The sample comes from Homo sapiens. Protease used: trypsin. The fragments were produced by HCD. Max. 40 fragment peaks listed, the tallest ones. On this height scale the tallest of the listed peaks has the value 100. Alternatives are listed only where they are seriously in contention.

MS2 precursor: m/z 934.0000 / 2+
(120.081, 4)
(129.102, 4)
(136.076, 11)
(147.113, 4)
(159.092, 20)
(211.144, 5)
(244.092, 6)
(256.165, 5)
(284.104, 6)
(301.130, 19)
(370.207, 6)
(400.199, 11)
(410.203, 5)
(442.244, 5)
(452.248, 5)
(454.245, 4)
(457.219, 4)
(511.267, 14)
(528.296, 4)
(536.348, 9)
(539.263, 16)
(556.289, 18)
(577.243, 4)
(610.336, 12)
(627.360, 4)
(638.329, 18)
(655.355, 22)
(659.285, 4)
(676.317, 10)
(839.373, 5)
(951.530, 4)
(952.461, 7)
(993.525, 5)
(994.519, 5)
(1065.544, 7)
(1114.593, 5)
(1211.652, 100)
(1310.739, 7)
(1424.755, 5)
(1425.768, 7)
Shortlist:
- VGVWNVPYMANVYLIK as its M+1 isotope: 90%
PTMs: none | Molecular formula: C90H136N20O21S | Intensity explained: 71% | Bonds covered: 8 of 15 | From protein: Procollagen-lysine,2-oxoglutarate 5-dioxygenase 2 (PLOD2, O00469) | Position in protein: 453-468 | Species: Homo sapiens | Measured neutral mass: 1865.985 Da (M+1 peak) | Stretches of unproven order: V1-V3, M9-V12, Y13-I15
Ions assigned:
y10	1211.652
b6	655.355
imm W	159.092
internal WN	301.130
b5	556.289
b6-17	638.329
b5-17	539.263
internal VWN	400.199
imm Y	136.076
y4	536.348
y12 M+1	1425.768
y12	1424.755
b4	442.244
y9	1114.593
b3	256.165
a5	528.296
y8	951.530
internal GVWN	457.219
a2	129.102
y1	147.113
internal PYMAN	577.243
a6	627.360